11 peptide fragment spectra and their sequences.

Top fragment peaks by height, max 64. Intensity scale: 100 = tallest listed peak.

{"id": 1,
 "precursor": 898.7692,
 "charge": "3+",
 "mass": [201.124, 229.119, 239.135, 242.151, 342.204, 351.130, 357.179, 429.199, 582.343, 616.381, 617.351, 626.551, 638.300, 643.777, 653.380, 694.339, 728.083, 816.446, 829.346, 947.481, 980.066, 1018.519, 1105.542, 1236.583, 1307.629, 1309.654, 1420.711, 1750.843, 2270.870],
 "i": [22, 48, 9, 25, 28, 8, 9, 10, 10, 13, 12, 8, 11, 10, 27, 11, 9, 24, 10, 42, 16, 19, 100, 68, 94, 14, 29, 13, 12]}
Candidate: LDIQFDNVEEAIAMSAMYAANHLK, 90%
Modified residues: none
Calculated mass: 2693.2829 Da
Precursor mass error: +1.1 ppm
Matched intensity: 78%
Observed mass: 2693.286 Da
Marked peaks: y10 at 1105.542, y12 at 1307.629, y11 at 1236.583, b2 at 229.119, y8 at 947.481, y13 at 1420.711, b3 at 342.204, y6 at 653.380, internal IQ at 242.151, y7 at 816.446, a2 at 201.124, y9 at 1018.519, internal VEEA at 429.199, y5 at 582.343, internal DIQ at 357.179

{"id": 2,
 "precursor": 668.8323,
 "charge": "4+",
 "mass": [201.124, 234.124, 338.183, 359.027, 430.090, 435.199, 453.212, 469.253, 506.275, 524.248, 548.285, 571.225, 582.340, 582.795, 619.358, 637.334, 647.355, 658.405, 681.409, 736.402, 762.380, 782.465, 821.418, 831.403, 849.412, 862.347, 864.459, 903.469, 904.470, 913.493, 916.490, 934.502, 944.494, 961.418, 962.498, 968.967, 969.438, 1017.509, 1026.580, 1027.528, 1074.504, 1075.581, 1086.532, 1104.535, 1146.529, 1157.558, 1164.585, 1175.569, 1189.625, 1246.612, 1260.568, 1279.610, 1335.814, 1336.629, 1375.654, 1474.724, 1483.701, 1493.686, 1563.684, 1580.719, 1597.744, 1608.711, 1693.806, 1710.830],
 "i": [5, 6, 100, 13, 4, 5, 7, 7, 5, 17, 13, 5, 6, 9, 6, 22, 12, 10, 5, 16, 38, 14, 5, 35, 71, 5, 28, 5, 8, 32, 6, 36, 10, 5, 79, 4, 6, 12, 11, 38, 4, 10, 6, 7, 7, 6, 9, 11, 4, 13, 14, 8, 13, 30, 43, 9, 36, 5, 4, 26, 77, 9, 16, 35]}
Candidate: YRDLVDSLINFGDHYQVLADYR, 99%
Modified residues: none
Calculated mass: 2671.3031 Da
Precursor mass error: -1.1 ppm
Matched intensity: 73%
Observed mass: 2671.300 Da
Marked peaks: y2 at 338.183, b8 at 962.498, y13 at 1597.744, b7 at 849.412, b6 at 762.380, y8 at 1027.528, y12 at 1483.701, a8 at 934.502, y14 at 1710.830, b7-H2O at 831.403, y11 at 1336.629, y7 at 864.459, y13-NH3 at 1580.719, y5 at 637.334, y4 at 524.248, y6 at 736.402, y14-NH3 at 1693.806, b4 at 548.285, y21-NH3^2+ at 1246.612, b5 at 647.355, b8-H2O at 944.494, b9 at 1075.581, y9 at 1164.585, y9^2+ at 582.795, y10 at 1279.610, y3 at 453.212, a5 at 619.358, b3 at 435.199, internal SL at 201.124, a7 at 821.418, b16^2+ at 968.967, b10 at 1189.625

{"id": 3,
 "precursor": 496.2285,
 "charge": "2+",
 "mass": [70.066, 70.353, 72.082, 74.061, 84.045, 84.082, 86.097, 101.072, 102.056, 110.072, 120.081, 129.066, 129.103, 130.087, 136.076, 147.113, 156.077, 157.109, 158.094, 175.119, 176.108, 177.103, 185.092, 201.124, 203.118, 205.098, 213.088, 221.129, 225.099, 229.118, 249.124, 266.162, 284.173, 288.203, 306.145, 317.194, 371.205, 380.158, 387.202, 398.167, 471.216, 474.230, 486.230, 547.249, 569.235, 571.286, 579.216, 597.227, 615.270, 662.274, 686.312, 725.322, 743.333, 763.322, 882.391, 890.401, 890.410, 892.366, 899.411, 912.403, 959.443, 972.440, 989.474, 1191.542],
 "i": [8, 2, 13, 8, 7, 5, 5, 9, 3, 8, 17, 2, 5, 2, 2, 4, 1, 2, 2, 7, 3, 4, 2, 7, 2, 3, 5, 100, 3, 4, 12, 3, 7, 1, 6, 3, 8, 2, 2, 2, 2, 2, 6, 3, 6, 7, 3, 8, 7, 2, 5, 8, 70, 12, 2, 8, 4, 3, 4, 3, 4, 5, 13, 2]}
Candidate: TFGAEDSHK, 99%
Modified residues: none
Calculated mass: 990.4407 Da
Precursor mass error: +1.8 ppm
Matched intensity: 67%
Taxon: Enterobacter cloacae
Observed mass: 990.442 Da
Marked peaks: a2 at 221.129, y7 at 743.333, F immonium at 120.081, b2 at 249.124, internal GA-CO at 101.072, a1 at 74.061, H immonium at 110.072, y7-H2O at 725.322, y3 at 371.205, y8 at 890.401, E-H2O immonium at 84.045, y5 at 615.270, y2 at 284.173, b3 at 306.145, y4 at 486.230, y6 at 686.312, y1-H2O at 129.103, K-NH3 immonium at 84.082, internal FG-CO at 177.103, y1 at 147.113, internal SH at 225.099, y2-H2O at 266.162, internal FG at 205.098, E immonium at 102.056, y1-NH3 at 130.087, internal GA at 129.066

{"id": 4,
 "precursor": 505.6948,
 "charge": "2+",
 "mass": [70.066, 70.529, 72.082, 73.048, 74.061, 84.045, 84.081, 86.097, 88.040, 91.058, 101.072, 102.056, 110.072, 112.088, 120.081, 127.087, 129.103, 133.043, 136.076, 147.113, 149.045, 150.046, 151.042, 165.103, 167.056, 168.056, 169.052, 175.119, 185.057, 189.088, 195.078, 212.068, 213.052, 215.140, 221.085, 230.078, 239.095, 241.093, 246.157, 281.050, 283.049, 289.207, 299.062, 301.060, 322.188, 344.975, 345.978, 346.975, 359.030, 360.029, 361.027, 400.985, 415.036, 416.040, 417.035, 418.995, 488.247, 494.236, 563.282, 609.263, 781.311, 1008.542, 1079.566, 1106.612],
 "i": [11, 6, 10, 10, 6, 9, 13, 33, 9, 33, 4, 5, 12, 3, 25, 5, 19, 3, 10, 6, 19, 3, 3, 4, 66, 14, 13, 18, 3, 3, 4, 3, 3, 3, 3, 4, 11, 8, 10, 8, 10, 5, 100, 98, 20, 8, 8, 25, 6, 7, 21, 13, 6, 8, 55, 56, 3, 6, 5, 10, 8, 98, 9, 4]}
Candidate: DNGDDGDFR, 90%
Modified residues: none
Calculated mass: 1009.3737 Da
Precursor mass error: +1.3 ppm
Matched intensity: 11%
Taxon: Enterobacter cloacae
Observed mass: 1009.375 Da
Marked peaks: F immonium at 120.081, y2 at 322.188, y1 at 175.119, y5 at 609.263, a1 at 88.040, y7 at 781.311, y4 at 494.236, b2 at 230.078, b2-H2O at 212.068, R-NH3 immonium at 112.088, b2-NH3 at 213.052

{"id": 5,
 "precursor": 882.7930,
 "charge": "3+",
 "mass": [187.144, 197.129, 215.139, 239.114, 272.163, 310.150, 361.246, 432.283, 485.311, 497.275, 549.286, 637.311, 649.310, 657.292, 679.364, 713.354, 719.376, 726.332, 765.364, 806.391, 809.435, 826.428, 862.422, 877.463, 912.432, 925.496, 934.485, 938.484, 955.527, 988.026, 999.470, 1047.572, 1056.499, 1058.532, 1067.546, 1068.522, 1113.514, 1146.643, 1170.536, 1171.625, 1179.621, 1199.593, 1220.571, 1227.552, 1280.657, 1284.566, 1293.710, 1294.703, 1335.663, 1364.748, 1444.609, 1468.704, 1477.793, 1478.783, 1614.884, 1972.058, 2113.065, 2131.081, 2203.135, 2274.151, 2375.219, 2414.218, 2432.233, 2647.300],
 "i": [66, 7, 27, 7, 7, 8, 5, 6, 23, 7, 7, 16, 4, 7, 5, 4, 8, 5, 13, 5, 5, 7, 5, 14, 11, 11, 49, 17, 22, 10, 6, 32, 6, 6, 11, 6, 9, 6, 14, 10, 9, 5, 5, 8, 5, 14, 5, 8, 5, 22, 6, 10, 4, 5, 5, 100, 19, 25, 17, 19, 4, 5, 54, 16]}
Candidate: TLGTAAC[Carbamidomethyl]PPYHIAFVIGGTSAEATLK, 99%
Modified residues: carbamidomethylation on C7
Calculated mass: 2645.3523 Da
Precursor mass error: +1.8 ppm
Matched intensity: 54%
Observed mass: 2645.357 Da
Marked peaks: y19 at 1972.058, a2 at 187.144, y24 at 2432.233, y10 at 934.485, y11 at 1047.572, b2 at 215.139, y14 at 1364.748, y22 at 2274.151, y21 at 2203.135, y9 at 877.463, y13 isotope at 1294.703, b3 at 272.163, b6-H2O at 497.275, b2-H2O at 197.129, y12 at 1146.643, y4 at 432.283, y13 at 1293.710, y3 at 361.246, b13-H2O at 1335.663, y16 at 1614.884, y24-H2O at 2414.218, y23 at 2375.219

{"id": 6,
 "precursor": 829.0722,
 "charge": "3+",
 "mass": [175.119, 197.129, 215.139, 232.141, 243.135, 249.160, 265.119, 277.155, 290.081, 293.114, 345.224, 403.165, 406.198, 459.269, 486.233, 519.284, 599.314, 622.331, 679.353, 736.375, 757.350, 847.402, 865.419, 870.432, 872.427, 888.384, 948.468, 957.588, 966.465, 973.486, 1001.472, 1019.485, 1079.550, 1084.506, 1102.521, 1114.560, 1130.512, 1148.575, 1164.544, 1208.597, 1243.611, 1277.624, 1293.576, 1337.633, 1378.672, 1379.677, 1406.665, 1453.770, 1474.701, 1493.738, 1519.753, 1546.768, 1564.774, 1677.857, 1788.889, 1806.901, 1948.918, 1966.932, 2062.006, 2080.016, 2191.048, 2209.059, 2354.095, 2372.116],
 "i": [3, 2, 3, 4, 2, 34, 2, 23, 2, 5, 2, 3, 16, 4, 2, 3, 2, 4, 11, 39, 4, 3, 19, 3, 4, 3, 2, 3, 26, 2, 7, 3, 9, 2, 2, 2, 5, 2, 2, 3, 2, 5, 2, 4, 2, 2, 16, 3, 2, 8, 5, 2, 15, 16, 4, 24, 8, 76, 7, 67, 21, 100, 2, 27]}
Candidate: LYELC[Carbamidomethyl]EIAREELTEGGYNIGR, 99%
Modified residues: carbamidomethylation on C5
Calculated mass: 2484.1955 Da
Precursor mass error: -0.3 ppm
Matched intensity: 92%
Observed mass: 2484.195 Da
Marked peaks: y19 at 2209.059, y17 at 1966.932, y18 at 2080.016, y7 at 736.375, a2 at 249.160, y20 at 2372.116, y9 at 966.465, y16 at 1806.901, b2 at 277.155, y19-H2O at 2191.048, y8 at 865.419, b11 at 1406.665, b3 at 406.198, y15 at 1677.857, y14 at 1564.774, y6 at 679.353, y10 at 1079.550, y13 at 1493.738, y17-H2O at 1948.918, y18-H2O at 2062.006, internal YE at 293.114, b10 at 1277.624, b12 at 1519.753, y16-H2O at 1788.889, y5 at 622.331, y4 at 459.269, y12 at 1337.633, y2 at 232.141, y1 at 175.119, internal ELC[Carbamidomethyl] at 403.165, y11 at 1208.597, internal LT at 215.139, y8-H2O at 847.402, b4 at 519.284, b9 at 1148.575, y14-H2O at 1546.768, internal YE-CO at 265.119, a11 isotope at 1379.677, y3 at 345.224, internal EL at 243.135, internal LT-H2O at 197.129, a11 at 1378.672, internal C[Carbamidomethyl]E at 290.081, internal AREE at 486.233, y20-H2O at 2354.095

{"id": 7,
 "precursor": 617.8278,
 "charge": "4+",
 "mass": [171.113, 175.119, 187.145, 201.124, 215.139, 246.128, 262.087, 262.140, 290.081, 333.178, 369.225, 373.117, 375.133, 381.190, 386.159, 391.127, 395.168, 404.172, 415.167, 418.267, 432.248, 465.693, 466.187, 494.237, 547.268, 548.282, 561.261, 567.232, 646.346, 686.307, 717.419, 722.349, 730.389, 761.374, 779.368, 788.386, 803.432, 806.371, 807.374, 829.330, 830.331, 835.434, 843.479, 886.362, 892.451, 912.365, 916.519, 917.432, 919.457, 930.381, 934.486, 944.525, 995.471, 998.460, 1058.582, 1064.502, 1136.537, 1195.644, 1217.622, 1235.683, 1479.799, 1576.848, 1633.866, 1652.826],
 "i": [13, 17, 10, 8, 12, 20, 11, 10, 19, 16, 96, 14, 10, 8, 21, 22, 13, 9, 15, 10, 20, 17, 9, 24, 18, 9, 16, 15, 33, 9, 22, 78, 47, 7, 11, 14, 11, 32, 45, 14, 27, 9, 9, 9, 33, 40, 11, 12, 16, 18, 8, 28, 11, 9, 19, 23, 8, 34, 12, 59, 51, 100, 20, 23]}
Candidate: AADHVIDIGPGAGVHGGQVVAEGTLK, 99%
Modified residues: none
Calculated mass: 2467.2819 Da
Precursor mass error: +0.1 ppm
Matched intensity: 33%
Observed mass: 2467.282 Da
Marked peaks: y17 at 1576.848, b7 at 722.349, y16 at 1479.799, y12 at 1195.644, b9 at 892.451, b5 at 494.237, b18 at 1652.826, y7 at 717.419, y13^3+ at 432.248, y18 at 1633.866, y11 at 1058.582, b4 at 395.168, y4 at 418.267, b8 at 835.434, y4-NH3^2+ at 201.124

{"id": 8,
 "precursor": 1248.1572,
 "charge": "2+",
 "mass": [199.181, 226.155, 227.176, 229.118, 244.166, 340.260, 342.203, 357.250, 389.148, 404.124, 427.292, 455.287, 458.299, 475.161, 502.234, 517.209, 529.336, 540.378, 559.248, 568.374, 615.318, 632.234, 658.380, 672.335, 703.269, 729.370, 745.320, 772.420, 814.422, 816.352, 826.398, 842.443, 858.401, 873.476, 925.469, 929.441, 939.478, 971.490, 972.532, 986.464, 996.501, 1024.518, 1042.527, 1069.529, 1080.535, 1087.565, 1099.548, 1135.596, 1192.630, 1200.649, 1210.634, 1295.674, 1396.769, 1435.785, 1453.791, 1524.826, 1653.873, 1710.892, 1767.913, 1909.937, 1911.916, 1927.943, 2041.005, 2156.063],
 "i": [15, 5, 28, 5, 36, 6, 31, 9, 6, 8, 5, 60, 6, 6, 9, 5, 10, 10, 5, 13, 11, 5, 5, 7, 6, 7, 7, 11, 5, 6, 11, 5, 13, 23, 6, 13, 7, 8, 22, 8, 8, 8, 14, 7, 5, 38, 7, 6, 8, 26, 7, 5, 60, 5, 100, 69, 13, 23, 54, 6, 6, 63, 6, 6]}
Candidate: LLIDIC[Carbamidomethyl]GGEAGPVIDVTNEATLPK, 99%
Modified residues: carbamidomethylation on C6
Calculated mass: 2494.2989 Da
Precursor mass error: +0.4 ppm
Matched intensity: 83%
Taxon: Enterobacter cloacae
Observed mass: 2494.300 Da
Marked peaks: y14 at 1453.791, y15 at 1524.826, y19 at 1927.943, y13 at 1396.769, b4 at 455.287, y18 at 1767.913, y10 at 1087.565, y2 at 244.166, internal LID at 342.203, b2 at 227.176, y11 at 1200.649, y17 at 1710.892, y8 at 873.476, y9 at 972.532, a2 at 199.181, b10 at 1042.527, y16 at 1653.873, b5 at 568.374, y7 at 772.420, y5 at 529.336, a5 at 540.378, internal IDIC[Carbamidomethyl] at 502.234, y3 at 357.250, internal C[Carbamidomethyl]GGE at 404.124, b10-H2O at 1024.518, b9 at 971.490, b11 at 1099.548, y21-H2O^2+ at 1069.529, y4 at 458.299, b3 at 340.260, internal DIC[Carbamidomethyl] at 389.148, y21 at 2156.063, y19-H2O at 1909.937, b8 at 842.443, a4 at 427.292, y6 at 658.380, b13 at 1295.674, y14-H2O at 1435.785, y2-H2O at 226.155, internal ID at 229.118

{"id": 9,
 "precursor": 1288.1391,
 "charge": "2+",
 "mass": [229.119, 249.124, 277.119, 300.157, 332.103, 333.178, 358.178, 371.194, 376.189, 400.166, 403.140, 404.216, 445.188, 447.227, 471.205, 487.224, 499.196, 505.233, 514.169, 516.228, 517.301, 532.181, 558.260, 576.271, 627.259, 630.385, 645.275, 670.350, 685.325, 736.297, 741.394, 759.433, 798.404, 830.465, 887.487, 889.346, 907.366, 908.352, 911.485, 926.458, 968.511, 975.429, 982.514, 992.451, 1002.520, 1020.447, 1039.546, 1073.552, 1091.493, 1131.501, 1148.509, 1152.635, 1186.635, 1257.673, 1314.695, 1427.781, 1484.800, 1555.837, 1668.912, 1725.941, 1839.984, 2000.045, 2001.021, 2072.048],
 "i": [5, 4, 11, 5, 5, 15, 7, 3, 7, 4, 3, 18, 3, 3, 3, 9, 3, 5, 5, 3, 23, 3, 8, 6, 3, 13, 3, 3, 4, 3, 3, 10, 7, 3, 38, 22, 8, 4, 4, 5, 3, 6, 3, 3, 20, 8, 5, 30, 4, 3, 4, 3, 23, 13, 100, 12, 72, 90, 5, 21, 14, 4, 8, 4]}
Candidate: EFVEAC[Carbamidomethyl]NGIAGIGALADGAEILAGEK, 99%
Modified residues: carbamidomethylation on C6
Calculated mass: 2574.2636 Da
Precursor mass error: +0.0 ppm
Matched intensity: 88%
Observed mass: 2574.264 Da
Marked peaks: y14 at 1314.695, y17 at 1555.837, y16 at 1484.800, y9 at 887.487, y11 at 1073.552, y5 at 517.301, y12 at 1186.635, b8-H2O at 889.346, y19 at 1725.941, y10 at 1002.520, y4 at 404.216, y3 at 333.178, y20 at 1839.984, y6 at 630.385, y13 at 1257.673, y15 at 1427.781, b2 at 277.119, y7 at 759.433, b4-H2O at 487.224, b5-H2O at 558.260, b9 at 1020.447, b8 at 907.366, b3-H2O at 358.178, b3 at 376.189, b5 at 576.271, internal VE at 229.119, internal VEA at 300.157, y18 at 1668.912, internal C[Carbamidomethyl]NG at 332.103, b4 at 505.233, a2 at 249.124, y20-H2O^2+ at 911.485, b10 at 1091.493, b11 at 1148.509, internal C[Carbamidomethyl]NGI at 445.188, a9 at 992.451, y8 at 830.465, internal AC[Carbamidomethyl]NG at 403.140, b6 at 736.297, internal ALAD at 371.194, internal FVEA at 447.227

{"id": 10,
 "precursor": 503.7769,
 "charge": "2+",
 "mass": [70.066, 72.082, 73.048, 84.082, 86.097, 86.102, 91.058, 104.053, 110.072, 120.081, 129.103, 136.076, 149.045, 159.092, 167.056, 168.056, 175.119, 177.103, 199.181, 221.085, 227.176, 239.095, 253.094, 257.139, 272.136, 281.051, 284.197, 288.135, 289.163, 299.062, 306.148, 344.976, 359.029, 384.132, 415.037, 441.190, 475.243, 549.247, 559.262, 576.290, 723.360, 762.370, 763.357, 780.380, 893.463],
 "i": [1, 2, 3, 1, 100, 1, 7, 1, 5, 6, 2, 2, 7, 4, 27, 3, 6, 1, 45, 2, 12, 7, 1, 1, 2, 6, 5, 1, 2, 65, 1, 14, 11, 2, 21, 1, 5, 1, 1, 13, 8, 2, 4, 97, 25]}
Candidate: ILGFTWNR, 99%
Modified residues: none
Calculated mass: 1005.5396 Da
Precursor mass error: -0.4 ppm
Matched intensity: 64%
Observed mass: 1005.539 Da
Marked peaks: L/I immonium at 86.097, y6 at 780.380, a2 at 199.181, y7 at 893.463, y4 at 576.290, b2 at 227.176, y5 at 723.360, y1 at 175.119, F immonium at 120.081, y3 at 475.243, b3 at 284.197, y6-NH3 at 763.357, W immonium at 159.092, y6-H2O at 762.370, y2-NH3 at 272.136, y2 at 289.163, internal FTWN at 549.247, y4-NH3 at 559.262, internal TW at 288.135, internal GFT at 306.148

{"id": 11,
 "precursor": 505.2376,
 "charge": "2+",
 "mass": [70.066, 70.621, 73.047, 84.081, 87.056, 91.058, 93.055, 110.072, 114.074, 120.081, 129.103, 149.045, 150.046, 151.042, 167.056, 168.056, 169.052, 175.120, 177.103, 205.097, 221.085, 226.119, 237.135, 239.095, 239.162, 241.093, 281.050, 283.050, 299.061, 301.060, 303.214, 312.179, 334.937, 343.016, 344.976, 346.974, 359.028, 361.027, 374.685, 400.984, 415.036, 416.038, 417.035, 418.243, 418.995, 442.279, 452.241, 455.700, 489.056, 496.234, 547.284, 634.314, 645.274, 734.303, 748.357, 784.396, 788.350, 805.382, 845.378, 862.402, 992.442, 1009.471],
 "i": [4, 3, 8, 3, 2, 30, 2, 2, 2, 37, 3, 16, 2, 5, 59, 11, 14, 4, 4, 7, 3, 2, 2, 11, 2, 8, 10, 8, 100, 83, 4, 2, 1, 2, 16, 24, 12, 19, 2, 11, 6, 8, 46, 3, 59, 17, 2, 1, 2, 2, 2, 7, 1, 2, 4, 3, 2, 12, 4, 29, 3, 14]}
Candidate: FGGNSEDRK, 99%
Modified residues: none
Calculated mass: 1008.4625 Da
Precursor mass error: -1.8 ppm
Matched intensity: 18%
Observed mass: 1008.461 Da
Marked peaks: F immonium at 120.081, y8 at 862.402, p at 1009.471, y7 at 805.382, b2 at 205.097, y5 at 634.314, y2 at 303.214, a2 at 177.103, y8-NH3 at 845.378, y6 at 748.357, y1-H2O at 129.103, K-NH3 immonium at 84.081, y3 at 418.243, y7-NH3 at 788.350, y6^2+ at 374.685, p-H2O^2+ at 496.234, N immonium at 87.056, y4 at 547.284

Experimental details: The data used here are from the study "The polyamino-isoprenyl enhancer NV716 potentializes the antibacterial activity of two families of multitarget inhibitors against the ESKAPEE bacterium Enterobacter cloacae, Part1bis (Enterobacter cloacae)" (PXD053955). The origin of the sample is Enterobacter cloacae. The protease used was trypsin. Acquired on Q Exactive Plus. Note that fragments of known charge are reported as if singly charged.